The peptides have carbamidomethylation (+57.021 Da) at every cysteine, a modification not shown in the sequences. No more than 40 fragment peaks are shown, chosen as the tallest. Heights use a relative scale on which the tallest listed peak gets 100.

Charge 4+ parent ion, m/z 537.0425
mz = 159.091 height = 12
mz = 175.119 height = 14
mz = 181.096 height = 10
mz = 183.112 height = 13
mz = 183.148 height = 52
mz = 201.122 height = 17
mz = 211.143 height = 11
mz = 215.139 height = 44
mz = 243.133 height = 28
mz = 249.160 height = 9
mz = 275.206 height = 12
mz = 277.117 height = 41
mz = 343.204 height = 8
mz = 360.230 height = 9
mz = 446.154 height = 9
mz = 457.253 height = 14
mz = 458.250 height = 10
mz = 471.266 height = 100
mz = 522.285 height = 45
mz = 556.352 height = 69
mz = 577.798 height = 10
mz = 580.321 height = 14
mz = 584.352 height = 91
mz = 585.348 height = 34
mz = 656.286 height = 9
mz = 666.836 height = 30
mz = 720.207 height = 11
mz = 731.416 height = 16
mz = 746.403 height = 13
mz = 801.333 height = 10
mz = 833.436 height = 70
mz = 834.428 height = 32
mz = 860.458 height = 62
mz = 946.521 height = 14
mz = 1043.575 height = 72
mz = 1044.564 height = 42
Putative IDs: {"SRVQIFELEPLSNEDIKK": 0.99}
Modified residues: none; Error: -3.2 ppm; Explained intensity: 76%; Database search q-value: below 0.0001; Observed mass: 2144.141 Da; Order not shown by the fragments: S1-V3, L8-E9, N13-I16
Explained peaks: 275.21 [y2+], 746.40 [y6+], 833.44 [y7+], 946.52 [y8+], 1043.58 [y9+], 522.29 [y9++], 343.20 [b3+], 471.27 [b4+], 584.35 [b5+], 731.42 [b6+], 860.46 [b7+], 577.80 [y10-H2O++], 556.35 [a5+], 183.11 [internal-LS-H2O], 183.15 [internal-PL-CO], 201.12 [internal-LS], 211.14 [internal-PL], 215.14 [internal-EL-CO], 243.13 [internal-EL], 277.12 [internal-FE], 446.15 [internal-SNED], 656.29 [internal-PLSNED]

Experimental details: Organism: Streptococcus mutans serotype C. Recorded for this sample: material: cytoplasmic membrane; medium: Terleckyj defined medium; genotype: srtA deletion. The protease here was trypsin. The data come from Q Exactive HF.